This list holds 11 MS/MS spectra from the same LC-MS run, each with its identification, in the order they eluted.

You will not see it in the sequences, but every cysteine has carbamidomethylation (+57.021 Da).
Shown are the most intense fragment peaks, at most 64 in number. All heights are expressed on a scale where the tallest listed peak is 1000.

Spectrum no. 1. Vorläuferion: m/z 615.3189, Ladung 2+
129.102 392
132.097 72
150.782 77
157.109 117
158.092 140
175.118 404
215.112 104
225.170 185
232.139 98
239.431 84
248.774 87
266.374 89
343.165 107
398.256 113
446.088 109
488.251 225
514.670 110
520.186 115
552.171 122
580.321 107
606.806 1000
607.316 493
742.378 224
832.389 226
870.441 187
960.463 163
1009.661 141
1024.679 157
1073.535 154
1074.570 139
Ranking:
1. RIQSQEQQGR - 99%
Marked peaks:
129.102 392 none
132.097 72 none
150.782 77 none
157.109 117 y1-H2O
158.092 140 y1-NH3
175.118 404 y1
215.112 104 y2-NH3
225.170 185 none
232.139 98 y2
239.431 84 none
248.774 87 none
266.374 89 none
343.165 107 none
398.256 113 b3
446.088 109 none
488.251 225 y4
514.670 110 none
520.186 115 none
552.171 122 none
580.321 107 none
606.806 1000 precursor-NH3²⁺
607.316 493 none
742.378 224 b6
832.389 226 y7
870.441 187 b7
960.463 163 y8
1009.661 141 none
1024.679 157 none
1073.535 154 y9
1074.570 139 none

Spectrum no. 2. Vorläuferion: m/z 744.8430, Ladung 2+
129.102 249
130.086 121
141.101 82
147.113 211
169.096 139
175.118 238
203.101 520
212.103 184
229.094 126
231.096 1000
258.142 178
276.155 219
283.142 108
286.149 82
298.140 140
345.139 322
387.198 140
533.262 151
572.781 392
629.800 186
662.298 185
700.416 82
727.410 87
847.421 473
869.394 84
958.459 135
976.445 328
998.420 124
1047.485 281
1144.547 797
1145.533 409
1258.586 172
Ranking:
1. TENPAEGKEQEEK - 99%
Marked peaks:
129.102 249 y1-H2O
130.086 121 y1-NH3
141.101 82 internal-PA-CO
147.113 211 y1
169.096 139 internal-PA
175.118 238 none
203.101 520 a2
212.103 184 internal-NP
229.094 126 none
231.096 1000 b2
258.142 178 y2-H2O
276.155 219 y2
283.142 108 internal-NPA
286.149 82 none
298.140 140 internal-PAE
345.139 322 b3
387.198 140 none
533.262 151 y4
572.781 392 y10²⁺
629.800 186 y11²⁺
662.298 185 y5
700.416 82 none
727.410 87 none
847.421 473 y7
869.394 84 none
958.459 135 y8-H2O
976.445 328 y8
998.420 124 none
1047.485 281 y9
1144.547 797 y10
1145.533 409 none
1258.586 172 y11

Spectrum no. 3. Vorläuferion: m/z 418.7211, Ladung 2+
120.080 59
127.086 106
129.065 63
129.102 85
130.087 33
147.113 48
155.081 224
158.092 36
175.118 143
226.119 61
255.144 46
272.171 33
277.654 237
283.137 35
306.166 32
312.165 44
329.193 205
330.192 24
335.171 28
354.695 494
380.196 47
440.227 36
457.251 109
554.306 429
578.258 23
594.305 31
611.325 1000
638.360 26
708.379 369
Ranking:
1. GAPGPQGPR - 99%
Marked peaks:
120.080 59 none
127.086 106 internal-PG-CO
129.065 63 b2
129.102 85 none
130.087 33 none
147.113 48 none
155.081 224 internal-PG
158.092 36 y1-NH3
175.118 143 y1
226.119 61 b3
255.144 46 y2-NH3
272.171 33 y2
277.654 237 y5²⁺
283.137 35 b4
306.166 32 y6²⁺
312.165 44 y3-NH3
329.193 205 y3
330.192 24 none
335.171 28 none
354.695 494 y7²⁺
380.196 47 b5
440.227 36 y4-NH3
457.251 109 y4
554.306 429 y5
578.258 23 none
594.305 31 y6-NH3
611.325 1000 y6
638.360 26 none
708.379 369 y7

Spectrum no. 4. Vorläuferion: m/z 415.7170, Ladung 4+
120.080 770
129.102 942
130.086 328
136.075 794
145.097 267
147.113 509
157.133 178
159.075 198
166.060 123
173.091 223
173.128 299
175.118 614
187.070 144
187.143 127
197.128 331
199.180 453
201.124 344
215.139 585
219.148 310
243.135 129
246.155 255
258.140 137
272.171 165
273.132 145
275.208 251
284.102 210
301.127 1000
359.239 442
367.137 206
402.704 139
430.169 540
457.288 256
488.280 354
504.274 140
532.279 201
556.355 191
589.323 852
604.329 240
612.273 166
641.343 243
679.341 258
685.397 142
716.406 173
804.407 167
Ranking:
1. YHEISIIYHNDKK - 99%
Marked peaks:
120.080 770 none
129.102 942 y1-H2O
130.086 328 y1-NH3
136.075 794 Y immonium
145.097 267 none
147.113 509 y1
157.133 178 none
159.075 198 none
166.060 123 none
173.091 223 none
173.128 299 none
175.118 614 none
187.070 144 none
187.143 127 none
197.128 331 none
199.180 453 none
201.124 344 none
215.139 585 none
219.148 310 none
243.135 129 none
246.155 255 none
258.140 137 none
272.171 165 none
273.132 145 a2
275.208 251 y2
284.102 210 none
301.127 1000 b2
359.239 442 none
367.137 206 internal-HND
402.704 139 y6²⁺
430.169 540 b3
457.288 256 none
488.280 354 none
504.274 140 y4
532.279 201 none
556.355 191 none
589.323 852 none
604.329 240 none
612.273 166 b5-H2O
641.343 243 y5
679.341 258 none
685.397 142 none
716.406 173 none
804.407 167 y6

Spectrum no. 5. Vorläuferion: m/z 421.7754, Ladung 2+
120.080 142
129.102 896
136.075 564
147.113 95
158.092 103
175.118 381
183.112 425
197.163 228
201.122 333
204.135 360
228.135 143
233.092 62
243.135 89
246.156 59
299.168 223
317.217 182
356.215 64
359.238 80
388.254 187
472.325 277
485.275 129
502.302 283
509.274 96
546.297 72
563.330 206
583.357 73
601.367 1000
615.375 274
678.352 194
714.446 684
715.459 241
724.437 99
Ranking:
1. KIELLAR - 95%
Marked peaks:
120.080 142 none
129.102 896 none
136.075 564 none
147.113 95 none
158.092 103 y1-NH3
175.118 381 y1
183.112 425 none
197.163 228 none
201.122 333 none
204.135 360 none
228.135 143 none
233.092 62 none
243.135 89 none
246.156 59 y2
299.168 223 none
317.217 182 none
356.215 64 internal-IEL
359.238 80 y3
388.254 187 none
472.325 277 y4
485.275 129 none
502.302 283 none
509.274 96 none
546.297 72 none
563.330 206 none
583.357 73 y5-H2O
601.367 1000 y5
615.375 274 none
678.352 194 none
714.446 684 y6
715.459 241 none
724.437 99 none

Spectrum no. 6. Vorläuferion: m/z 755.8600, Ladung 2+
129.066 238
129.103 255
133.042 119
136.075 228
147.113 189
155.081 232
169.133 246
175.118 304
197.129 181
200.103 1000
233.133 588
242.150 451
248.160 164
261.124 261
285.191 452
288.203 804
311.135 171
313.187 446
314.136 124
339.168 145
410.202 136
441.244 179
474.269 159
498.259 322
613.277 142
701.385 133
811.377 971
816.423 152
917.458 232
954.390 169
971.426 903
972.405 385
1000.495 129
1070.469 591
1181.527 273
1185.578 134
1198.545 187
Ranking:
1. AGALQVCPTDSYTK - 99%
Marked peaks:
129.066 238 b2
129.103 255 y1-H2O
133.042 119 C(cam) immonium
136.075 228 Y immonium
147.113 189 y1
155.081 232 none
169.133 246 none
175.118 304 none
197.129 181 none
200.103 1000 b3
233.133 588 none
242.150 451 internal-LQ
248.160 164 y2
261.124 261 none
285.191 452 a4
288.203 804 none
311.135 171 none
313.187 446 b4
314.136 124 internal-PTD
339.168 145 none
410.202 136 none
441.244 179 b5
474.269 159 none
498.259 322 y4
613.277 142 y5
701.385 133 none
811.377 971 y7
816.423 152 none
917.458 232 none
954.390 169 y8-NH3
971.426 903 y8
972.405 385 none
1000.495 129 none
1070.469 591 y9
1181.527 273 y10-NH3
1185.578 134 none
1198.545 187 y10

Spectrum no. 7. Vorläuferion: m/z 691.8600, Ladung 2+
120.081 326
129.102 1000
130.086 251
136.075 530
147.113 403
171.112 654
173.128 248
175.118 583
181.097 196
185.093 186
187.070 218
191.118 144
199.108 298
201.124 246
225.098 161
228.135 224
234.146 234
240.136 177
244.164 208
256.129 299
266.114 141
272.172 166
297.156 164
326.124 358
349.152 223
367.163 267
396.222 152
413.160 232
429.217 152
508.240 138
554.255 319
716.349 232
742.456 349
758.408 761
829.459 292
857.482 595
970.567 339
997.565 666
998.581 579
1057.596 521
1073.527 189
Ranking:
1. MGHSLVGGIVQER - 90%
Marked peaks:
120.081 326 none
129.102 1000 none
130.086 251 none
136.075 530 none
147.113 403 none
171.112 654 none
173.128 248 none
175.118 583 y1
181.097 196 none
185.093 186 none
187.070 218 none
191.118 144 none
199.108 298 none
201.124 246 none
225.098 161 none
228.135 224 internal-GGI
234.146 234 none
240.136 177 none
244.164 208 none
256.129 299 none
266.114 141 none
272.172 166 none
297.156 164 none
326.124 358 b3
349.152 223 none
367.163 267 none
396.222 152 none
413.160 232 b4
429.217 152 none
508.240 138 b5-H2O
554.255 319 none
716.349 232 none
742.456 349 none
758.408 761 y7
829.459 292 none
857.482 595 y8
970.567 339 y9
997.565 666 none
998.581 579 none
1057.596 521 y10
1073.527 189 none

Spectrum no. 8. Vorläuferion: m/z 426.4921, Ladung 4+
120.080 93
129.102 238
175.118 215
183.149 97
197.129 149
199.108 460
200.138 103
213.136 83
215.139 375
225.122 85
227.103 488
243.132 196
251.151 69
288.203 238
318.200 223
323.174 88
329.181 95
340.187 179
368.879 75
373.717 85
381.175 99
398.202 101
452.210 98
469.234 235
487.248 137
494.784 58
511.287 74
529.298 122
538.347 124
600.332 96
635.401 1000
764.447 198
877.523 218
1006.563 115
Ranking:
1. AKEISAPELEPLHLR - 99%
Marked peaks:
120.080 93 none
129.102 238 none
175.118 215 y1
183.149 97 none
197.129 149 none
199.108 460 internal-PE-CO
200.138 103 b2
213.136 83 y3²⁺
215.139 375 internal-EI-CO
225.122 85 internal-EI-H2O
227.103 488 internal-PE
243.132 196 internal-EI
251.151 69 internal-LH
288.203 238 y2
318.200 223 y5²⁺
323.174 88 none
329.181 95 b3
340.187 179 b7-H2O²⁺
368.879 75 none
373.717 85 y6-H2O²⁺
381.175 99 none
398.202 101 none
452.210 98 none
469.234 235 none
487.248 137 none
494.784 58 y8-H2O²⁺
511.287 74 b5-H2O
529.298 122 b5
538.347 124 y4
600.332 96 b6
635.401 1000 y5
764.447 198 y6
877.523 218 y7
1006.563 115 y8

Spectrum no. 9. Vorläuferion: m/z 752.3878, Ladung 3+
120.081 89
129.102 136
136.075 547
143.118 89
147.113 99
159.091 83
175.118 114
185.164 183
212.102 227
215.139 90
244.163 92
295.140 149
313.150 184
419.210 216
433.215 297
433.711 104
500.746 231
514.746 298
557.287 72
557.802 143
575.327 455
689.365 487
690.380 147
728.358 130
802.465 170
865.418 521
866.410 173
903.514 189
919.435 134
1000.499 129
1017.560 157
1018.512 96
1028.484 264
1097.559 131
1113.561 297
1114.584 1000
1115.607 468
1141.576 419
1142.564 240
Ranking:
1. VIEDRDHYIPNTINPVFGR - 99%
Marked peaks:
120.081 89 F immonium
129.102 136 none
136.075 547 Y immonium
143.118 89 none
147.113 99 none
159.091 83 none
175.118 114 y1
185.164 183 a2
212.102 227 internal-PN
215.139 90 internal-TI
244.163 92 none
295.140 149 internal-PNT-H2O
313.150 184 internal-PNT
419.210 216 none
433.215 297 b7²⁺
433.711 104 none
500.746 231 none
514.746 298 b8²⁺
557.287 72 none
557.802 143 y10²⁺
575.327 455 y5
689.365 487 y6
690.380 147 none
728.358 130 b6
802.465 170 y7
865.418 521 b7
866.410 173 none
903.514 189 y8
919.435 134 none
1000.499 129 none
1017.560 157 y9
1018.512 96 none
1028.484 264 b8
1097.559 131 y10-NH3
1113.561 297 none
1114.584 1000 y10
1115.607 468 none
1141.576 419 b9
1142.564 240 none

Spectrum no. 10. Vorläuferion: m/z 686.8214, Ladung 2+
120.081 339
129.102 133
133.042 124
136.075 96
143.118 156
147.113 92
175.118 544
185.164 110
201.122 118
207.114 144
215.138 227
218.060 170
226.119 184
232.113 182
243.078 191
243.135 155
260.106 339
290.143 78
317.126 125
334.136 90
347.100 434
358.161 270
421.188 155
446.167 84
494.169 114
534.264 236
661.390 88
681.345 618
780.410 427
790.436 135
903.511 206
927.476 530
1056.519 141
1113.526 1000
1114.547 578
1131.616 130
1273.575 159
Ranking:
1. VCGEFVFLMDR - 99%
Marked peaks:
120.081 339 F immonium
129.102 133 none
133.042 124 C(cam) immonium
136.075 96 none
143.118 156 none
147.113 92 none
175.118 544 y1
185.164 110 none
201.122 118 none
207.114 144 none
215.138 227 none
218.060 170 internal-CG
226.119 184 none
232.113 182 a2
243.078 191 none
243.135 155 none
260.106 339 b2
290.143 78 y2
317.126 125 b3
334.136 90 none
347.100 434 internal-CGE
358.161 270 none
421.188 155 y3
446.167 84 b4
494.169 114 internal-CGEF
534.264 236 y4
661.390 88 none
681.345 618 y5
780.410 427 y6
790.436 135 none
903.511 206 none
927.476 530 y7
1056.519 141 y8
1113.526 1000 y9
1114.547 578 none
1131.616 130 none
1273.575 159 y10
Likely interfering peptide: LEDILESINSIK [z=2] - y1 147.113, b2 243.135, b3 358.161, y6 661.390, y7 790.436, y8 903.511

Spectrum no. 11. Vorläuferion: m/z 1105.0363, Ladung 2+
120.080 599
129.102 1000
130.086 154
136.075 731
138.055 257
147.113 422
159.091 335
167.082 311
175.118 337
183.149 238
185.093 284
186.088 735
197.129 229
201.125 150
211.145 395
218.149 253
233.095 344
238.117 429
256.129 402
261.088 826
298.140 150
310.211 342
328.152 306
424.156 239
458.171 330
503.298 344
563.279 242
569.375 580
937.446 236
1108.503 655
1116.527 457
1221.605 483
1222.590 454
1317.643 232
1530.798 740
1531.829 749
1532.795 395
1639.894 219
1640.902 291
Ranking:
1. MEYPSAPLVIGNTCLGLDMK - 90%
Marked peaks:
120.080 599 none
129.102 1000 y1-H2O
130.086 154 y1-NH3
136.075 731 Y immonium
138.055 257 none
147.113 422 y1
159.091 335 none
167.082 311 none
175.118 337 none
183.149 238 none
185.093 284 none
186.088 735 none
197.129 229 none
201.125 150 none
211.145 395 none
218.149 253 none
233.095 344 a2
238.117 429 internal-PSA-H2O
256.129 402 internal-PSA
261.088 826 b2
298.140 150 none
310.211 342 internal-PLV
328.152 306 none
424.156 239 b3
458.171 330 none
503.298 344 none
563.279 242 y5
569.375 580 none
937.446 236 y8
1108.503 655 y10
1116.527 457 none
1221.605 483 y11
1222.590 454 none
1317.643 232 none
1530.798 740 y14
1531.829 749 none
1532.795 395 none
1639.894 219 none
1640.902 291 none

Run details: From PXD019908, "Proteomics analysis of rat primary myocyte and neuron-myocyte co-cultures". Derived from Rattus norvegicus. The study asks how sympathetic neurons affect cardiomyocyte network dynamics and conduction, using neonatal rat cardiomyocyte monocultures and sympathetic stellate neuron–cardiomyocyte co-cultures. Label-free proteomics compared co-cultures with myocyte monocultures. Only the co-culture runs are in this set. The enzyme used for digestion was trypsin. Measurements were performed with Q Exactive as the instrument.